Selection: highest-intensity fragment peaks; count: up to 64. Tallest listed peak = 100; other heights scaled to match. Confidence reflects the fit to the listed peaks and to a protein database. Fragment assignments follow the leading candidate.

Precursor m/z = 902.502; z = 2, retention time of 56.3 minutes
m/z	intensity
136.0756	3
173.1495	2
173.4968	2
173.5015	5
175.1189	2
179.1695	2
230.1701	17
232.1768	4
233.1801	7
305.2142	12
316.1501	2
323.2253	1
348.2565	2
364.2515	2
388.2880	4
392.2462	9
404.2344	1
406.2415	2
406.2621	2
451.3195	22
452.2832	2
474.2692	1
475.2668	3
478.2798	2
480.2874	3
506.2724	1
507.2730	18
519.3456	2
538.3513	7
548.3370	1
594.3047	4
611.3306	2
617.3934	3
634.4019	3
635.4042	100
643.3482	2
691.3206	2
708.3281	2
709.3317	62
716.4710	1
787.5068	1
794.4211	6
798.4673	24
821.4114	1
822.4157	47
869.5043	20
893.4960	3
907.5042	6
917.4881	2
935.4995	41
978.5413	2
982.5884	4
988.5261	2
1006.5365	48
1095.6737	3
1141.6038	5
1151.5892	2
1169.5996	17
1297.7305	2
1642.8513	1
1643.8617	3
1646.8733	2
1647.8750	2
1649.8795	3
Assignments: 451.32 (y1), 538.35 (y2), 635.40 (y3), 798.47 (y4), 869.50 (y5), 982.59 (y6), 1095.67 (y7), 548.34 (y7 2+), 1297.73 (y9), 392.25 (b1), 507.27 (b2), 594.30 (b3), 709.33 (b4), 822.42 (b5), 935.50 (b6), 1006.54 (b7), 1169.60 (b8), 617.39 (y3-H2O), 691.32 (b4-H2O), 917.49 (b6-H2O), 988.53 (b7-H2O), 1151.59 (b8-H2O), 364.25 (a1), 794.42 (a5), 907.50 (a6), 978.54 (a7), 1141.60 (a8), 893.50 (precursor-H2O 2+), 316.15 (internal-SDL), 136.08 (imm(Y)), 305.21 (tag ion)
Peptide call: (+304.21)-SDSDLIAYPSK(+304.21) (very strong, 99%)
Modifications: a TMTpro tag on the N-terminus and a TMTpro tag on K11 | Monoisotopic mass: 1802.9911 Da | Matched intensity: 84% | Bond coverage: 10 of 10 | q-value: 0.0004 | Neutral mass: 1802.989 Da | Order not shown by the fragments: none

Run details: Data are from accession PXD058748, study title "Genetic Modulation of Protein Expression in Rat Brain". The sample under study is from Rattus norvegicus. Recorded for this sample: material: whole brain. For digestion, trypsin was used. Tandem mass spectra were obtained on Orbitrap Fusion by means of HCD fragmentation.